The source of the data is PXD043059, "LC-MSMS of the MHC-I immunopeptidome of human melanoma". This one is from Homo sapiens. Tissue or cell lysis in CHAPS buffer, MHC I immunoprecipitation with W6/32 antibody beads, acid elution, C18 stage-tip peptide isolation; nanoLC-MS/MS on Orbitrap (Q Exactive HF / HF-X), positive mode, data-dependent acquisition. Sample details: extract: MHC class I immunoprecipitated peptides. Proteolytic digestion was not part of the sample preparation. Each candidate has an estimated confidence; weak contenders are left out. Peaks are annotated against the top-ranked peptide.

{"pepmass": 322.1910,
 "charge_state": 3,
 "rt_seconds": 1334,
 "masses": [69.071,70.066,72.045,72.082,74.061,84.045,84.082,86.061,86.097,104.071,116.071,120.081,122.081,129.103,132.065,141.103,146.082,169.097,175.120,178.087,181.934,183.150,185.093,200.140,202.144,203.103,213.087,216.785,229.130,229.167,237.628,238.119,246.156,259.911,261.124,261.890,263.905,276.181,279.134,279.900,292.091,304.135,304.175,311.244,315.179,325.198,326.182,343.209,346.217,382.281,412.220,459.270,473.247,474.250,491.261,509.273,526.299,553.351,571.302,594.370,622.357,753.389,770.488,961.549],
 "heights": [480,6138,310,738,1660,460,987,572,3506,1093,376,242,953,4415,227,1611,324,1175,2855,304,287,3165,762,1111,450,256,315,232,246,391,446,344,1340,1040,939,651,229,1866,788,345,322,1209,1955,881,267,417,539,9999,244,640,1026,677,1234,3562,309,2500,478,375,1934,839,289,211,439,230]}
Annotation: 175.120 y1 +R, 246.156 y2 +A, 343.209 y3 +P, 553.351 y5 +PL, 200.140 b2 +KA, 412.220 b4 +DP, 509.273 b5 +P, 622.357 b6 +L, 229.130 y2-NH3, 325.198 y3-H2O, 326.182 y3-NH3, 491.261 b5-H2O, 141.103 int. PA-CO, 169.097 int. PA, 185.093 int. DP-CO, 213.087 int. DP, 70.066 P immonium, 84.082 K-NH3 immonium, 86.097 L/I immonium
Shortlist:
* KADPPLPAR 99%
PTMs: none | Chemical formula: C43H73N13O12 | Calculated monoisotopic mass: 963.5502 Da | Bonds covered: 6 of 8 | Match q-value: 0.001 | Measured neutral mass: 963.551 Da | Residues the ladder does not order: K1-A2, D3-P4